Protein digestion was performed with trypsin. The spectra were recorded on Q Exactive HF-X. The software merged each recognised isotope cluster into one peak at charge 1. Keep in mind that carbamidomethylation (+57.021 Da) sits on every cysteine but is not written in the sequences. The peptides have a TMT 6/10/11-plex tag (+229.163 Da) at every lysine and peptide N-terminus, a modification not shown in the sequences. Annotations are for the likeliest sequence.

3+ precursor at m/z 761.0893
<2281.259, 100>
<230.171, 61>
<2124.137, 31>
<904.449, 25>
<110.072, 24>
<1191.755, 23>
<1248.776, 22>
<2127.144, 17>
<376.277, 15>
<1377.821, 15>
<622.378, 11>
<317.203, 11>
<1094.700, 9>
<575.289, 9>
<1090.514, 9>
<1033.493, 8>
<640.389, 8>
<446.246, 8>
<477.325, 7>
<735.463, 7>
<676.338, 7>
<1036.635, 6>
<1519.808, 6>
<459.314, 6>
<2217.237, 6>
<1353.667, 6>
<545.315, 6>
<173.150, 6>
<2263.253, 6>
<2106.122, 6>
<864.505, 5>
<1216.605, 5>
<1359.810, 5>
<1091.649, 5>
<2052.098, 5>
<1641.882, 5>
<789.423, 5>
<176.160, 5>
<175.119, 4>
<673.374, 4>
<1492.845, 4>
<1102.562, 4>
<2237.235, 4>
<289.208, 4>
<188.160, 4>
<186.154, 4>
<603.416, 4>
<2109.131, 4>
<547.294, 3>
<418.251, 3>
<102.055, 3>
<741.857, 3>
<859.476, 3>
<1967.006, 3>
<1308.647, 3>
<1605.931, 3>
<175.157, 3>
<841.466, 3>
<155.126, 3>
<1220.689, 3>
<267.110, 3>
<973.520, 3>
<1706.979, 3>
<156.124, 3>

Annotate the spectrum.
376.277 [y1]; 477.325 [y2]; 640.389 [y3]; 1094.700 [y5]; 1191.755 [y6]; 1248.776 [y7]; 1377.821 [y8]; 1492.845 [y9]; 1605.931 [y10]; 1706.979 [y11]; 317.203 [b1]; 446.246 [b2]; 575.289 [b3]; 676.338 [b4]; 789.423 [b5]; 904.449 [b6]; 1033.493 [b7]; 1090.514 [b8]; 1641.882 [b11]; 459.314 [y2-H2O]; 622.378 [y3-H2O]; 1359.810 [y8-H2O]; 289.208 [a1]; 418.251 [a2]; 547.294 [a3]; 2281.259 [precursor]; 102.055 [imm E]; 230.171 [tag ion]

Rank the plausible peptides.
{"SEETLDEGPPKYTK": "99%"}

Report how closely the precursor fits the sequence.
With a calculated m/z of 761.0892, the error comes to +0.1 ppm.

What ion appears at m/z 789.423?
Assignment for m/z 789.423: b5, i.e. the first 5 residues (SEETL), charge 1+.

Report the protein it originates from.
Peptidyl-prolyl cis-trans isomerase FKBP3 (FKBP3, Q00688), residues 100 to 113.

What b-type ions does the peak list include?
b1, b2, b3, b4, b5, b6, b7, b8 and b11.